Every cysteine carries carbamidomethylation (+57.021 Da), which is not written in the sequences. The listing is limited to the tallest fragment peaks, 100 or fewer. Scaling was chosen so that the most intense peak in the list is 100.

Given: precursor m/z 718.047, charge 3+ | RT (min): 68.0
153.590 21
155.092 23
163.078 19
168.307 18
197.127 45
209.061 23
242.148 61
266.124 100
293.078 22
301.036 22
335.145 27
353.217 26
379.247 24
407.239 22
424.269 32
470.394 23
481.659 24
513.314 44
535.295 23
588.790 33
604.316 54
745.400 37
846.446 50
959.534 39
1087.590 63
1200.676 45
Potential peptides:
  AAVLNASMGHIQITTMPAVAR - 0.90
Mods: none | Formula: C92H158N28O27S2 | Monoisotopic mass: 2151.1293 Da | Intensity explained: 43% | Neutral mass: 2151.119 Da | Order taken from the database: A1-V3, L4-H10, T15-M16, P17-R21
Fragment assignments: 513.314 [y5] | 745.400 [y7] | 846.446 [y8] | 959.534 [y9] | 1087.590 [y10] | 1200.676 [y11] | 242.148 [b3] | 535.295 [y10-H2O++] | 588.790 [b12-NH3++]

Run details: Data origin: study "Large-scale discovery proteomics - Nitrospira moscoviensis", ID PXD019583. The sample was sourced from Nitrospira moscoviensis. Sample details: run type: fraction series; strain: M-1; genome: NZ_CP011801.1; material: cells; medium: NOB mineral salts medium with nitrite; setting: membrane bioreactor, steady state; extract: soluble protein fraction, high pH reversed-phase fractionated; fraction: high pH fraction 7. The proteins underwent trypsin digestion. Data were collected on Q Exactive.